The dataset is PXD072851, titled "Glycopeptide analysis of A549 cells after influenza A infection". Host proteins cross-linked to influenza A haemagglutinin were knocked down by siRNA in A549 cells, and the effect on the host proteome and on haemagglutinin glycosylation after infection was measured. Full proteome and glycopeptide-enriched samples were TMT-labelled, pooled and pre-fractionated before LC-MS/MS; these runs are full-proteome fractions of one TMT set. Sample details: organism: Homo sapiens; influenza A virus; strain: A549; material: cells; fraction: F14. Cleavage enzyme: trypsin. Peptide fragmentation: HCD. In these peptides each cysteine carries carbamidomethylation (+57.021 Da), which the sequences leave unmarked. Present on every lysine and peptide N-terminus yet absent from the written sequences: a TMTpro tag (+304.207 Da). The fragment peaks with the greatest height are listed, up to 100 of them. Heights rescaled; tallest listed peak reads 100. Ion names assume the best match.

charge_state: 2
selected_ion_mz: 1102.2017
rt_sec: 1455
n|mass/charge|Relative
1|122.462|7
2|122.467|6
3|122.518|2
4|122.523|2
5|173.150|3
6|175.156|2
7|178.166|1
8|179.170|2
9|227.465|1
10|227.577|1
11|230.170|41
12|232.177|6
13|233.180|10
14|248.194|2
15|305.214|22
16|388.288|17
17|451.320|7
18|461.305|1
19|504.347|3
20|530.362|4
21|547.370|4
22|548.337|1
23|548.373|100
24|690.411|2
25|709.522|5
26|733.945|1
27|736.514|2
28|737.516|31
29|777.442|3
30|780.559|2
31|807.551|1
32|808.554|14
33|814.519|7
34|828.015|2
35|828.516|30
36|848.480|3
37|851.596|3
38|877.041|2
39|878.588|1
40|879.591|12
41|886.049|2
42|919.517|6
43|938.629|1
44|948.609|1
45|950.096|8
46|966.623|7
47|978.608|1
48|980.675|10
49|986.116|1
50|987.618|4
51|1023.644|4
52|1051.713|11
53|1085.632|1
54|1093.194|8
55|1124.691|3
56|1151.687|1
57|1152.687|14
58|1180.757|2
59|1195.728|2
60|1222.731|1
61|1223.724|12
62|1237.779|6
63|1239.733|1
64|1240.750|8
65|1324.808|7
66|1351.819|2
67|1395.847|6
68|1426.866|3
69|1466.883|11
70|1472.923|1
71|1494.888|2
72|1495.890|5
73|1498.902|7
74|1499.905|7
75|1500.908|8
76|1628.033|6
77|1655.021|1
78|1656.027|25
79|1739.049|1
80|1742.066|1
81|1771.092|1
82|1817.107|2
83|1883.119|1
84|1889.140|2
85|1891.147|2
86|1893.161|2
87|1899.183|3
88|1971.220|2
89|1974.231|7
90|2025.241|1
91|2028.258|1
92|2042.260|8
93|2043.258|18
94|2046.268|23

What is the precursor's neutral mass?
The m/z less the proton mass (1.00728), all multiplied by 2, is 2202.389 Da.

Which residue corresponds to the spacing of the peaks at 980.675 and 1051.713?
The spacing comes out at 71.038. That corresponds to alanine (A), residue mass 71.037.

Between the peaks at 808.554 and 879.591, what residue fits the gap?
Spacing 71.037 -> alanine (A), residue mass 71.037.

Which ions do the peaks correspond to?
451.32 = y1 +K; 548.37 = y2 +P; 980.68 = y3 +K; 1051.71 = y4 +A; 1180.76 = y5 +E; 1237.78 = y6 +G; 1324.81 = y7 +S; 1395.85 = y8 +A; 1466.88 = y9 +A; 733.95 = y9 2+; 737.52 = b1 +K; 808.55 = b2 +A; 879.59 = b3 +A; 966.62 = b4 +S; 1023.64 = b5 +G; 1152.69 = b6 +E; 1223.72 = b7 +A; 1656.03 = b8 +K; 828.52 = b8 2+; 877.04 = b9 2+ +P; 530.36 = y2-H2O; 948.61 = b4-H2O; 709.52 = a1; 780.56 = a2; 851.60 = a3; 938.63 = a4; 1124.69 = a6; 1195.73 = a7; 1628.03 = a8; 1093.19 = precursor-H2O 2+; 504.35 = int(AK); 690.41 = int(GEAK); 305.21 = whole tag

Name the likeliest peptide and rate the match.
KAASGEAKPK (confident)

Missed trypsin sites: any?
Missed cleavage count: 1; located after K1.

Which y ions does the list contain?
y1, y2, y3, y4, y5, y6, y7, y8 and y9.